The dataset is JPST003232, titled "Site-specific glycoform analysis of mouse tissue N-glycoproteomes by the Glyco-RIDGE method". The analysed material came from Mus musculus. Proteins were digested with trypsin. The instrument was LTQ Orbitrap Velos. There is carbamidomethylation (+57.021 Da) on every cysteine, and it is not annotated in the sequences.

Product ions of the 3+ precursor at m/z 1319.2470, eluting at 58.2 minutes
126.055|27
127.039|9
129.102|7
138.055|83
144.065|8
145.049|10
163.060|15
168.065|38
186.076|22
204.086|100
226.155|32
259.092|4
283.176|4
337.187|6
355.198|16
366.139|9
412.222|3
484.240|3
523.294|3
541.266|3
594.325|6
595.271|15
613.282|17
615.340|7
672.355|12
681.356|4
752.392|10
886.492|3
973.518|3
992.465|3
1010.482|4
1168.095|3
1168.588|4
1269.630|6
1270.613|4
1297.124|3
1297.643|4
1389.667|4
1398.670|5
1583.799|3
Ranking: {"EEPKEPAASAPEAQANSTLGPKEEL carrying about 1362 Da of N-glycan of unsettled composition": "90%"}
Peaks accounted for:
126.055|27 <unassigned>
127.039|9 <unassigned>
129.102|7 <unassigned>
138.055|83 <HexNAc fragment oxonium>
144.065|8 <HexNAc fragment oxonium>
145.049|10 <unassigned>
163.060|15 <unassigned>
168.065|38 <HexNAc-2H2O oxonium>
186.076|22 <HexNAc-H2O oxonium>
204.086|100 <HexNAc oxonium>
226.155|32 <int PK>
259.092|4 <b2>
283.176|4 <int GPK>
337.187|6 <int EPK-H2O>
355.198|16 <int EPK>
366.139|9 <HexHexNAc oxonium>
412.222|3 <int GPKE>
484.240|3 <b4>
523.294|3 <unassigned>
541.266|3 <unassigned>
594.325|6 <int PKEPAA>
595.271|15 <b5-H2O>
613.282|17 <b5>
615.340|7 <y5>
672.355|12 <y6>
681.356|4 <unassigned>
752.392|10 <unassigned>
886.492|3 <y8>
973.518|3 <y9>
992.465|3 <b10-H2O>
1010.482|4 <b10>
1168.095|3 <y23++>
1168.588|4 <y23++ isotope>
1269.630|6 <y12-NH3>
1270.613|4 <unassigned>
1297.124|3 <Y0++>
1297.643|4 <unassigned>
1389.667|4 <unassigned>
1398.670|5 <Y1++>
1583.799|3 <y15>